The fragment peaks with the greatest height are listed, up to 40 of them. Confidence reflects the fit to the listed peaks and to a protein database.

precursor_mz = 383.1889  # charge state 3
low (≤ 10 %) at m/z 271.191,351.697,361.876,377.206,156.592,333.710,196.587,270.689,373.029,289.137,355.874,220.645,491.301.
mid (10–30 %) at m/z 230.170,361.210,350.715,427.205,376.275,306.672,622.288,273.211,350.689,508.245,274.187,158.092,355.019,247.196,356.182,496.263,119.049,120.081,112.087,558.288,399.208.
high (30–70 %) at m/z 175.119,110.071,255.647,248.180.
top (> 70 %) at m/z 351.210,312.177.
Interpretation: (+229.16)-MM(+15.99)NVDHR
Estimated confidence: 75%
Alternative assignments: (+229.16)-M(+15.99)MNVDHR 25%
Too few site-determining ions to place the modification firmly.
Source protein: Thiamine-binding protein (DQK91_14970, A0A6P1ZE65)
Measured neutral mass: 1146.545 Da
Peak assignments (top candidate): 110.071 is immonium H | 112.087 is immonium R-NH3 | 156.592 is y2 2+ | 158.092 is y1-NH3 | 175.119 is y1 | 230.170 is intact tag | 312.177 is y2 | 361.210 is b1 | 427.205 is y3 | 508.245 is b2 | 558.288 is b3-CH4SO | 622.288 is b3

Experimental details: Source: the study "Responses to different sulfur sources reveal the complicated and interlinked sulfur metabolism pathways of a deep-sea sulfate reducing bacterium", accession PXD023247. Organism of origin: Oceanidesulfovibrio marinus. Recorded for this sample: run type: fraction series; strain: CS1; material: cells. Protease used: trypsin. The fragmentation method was HCD, and the measurements were made on Q Exactive Plus.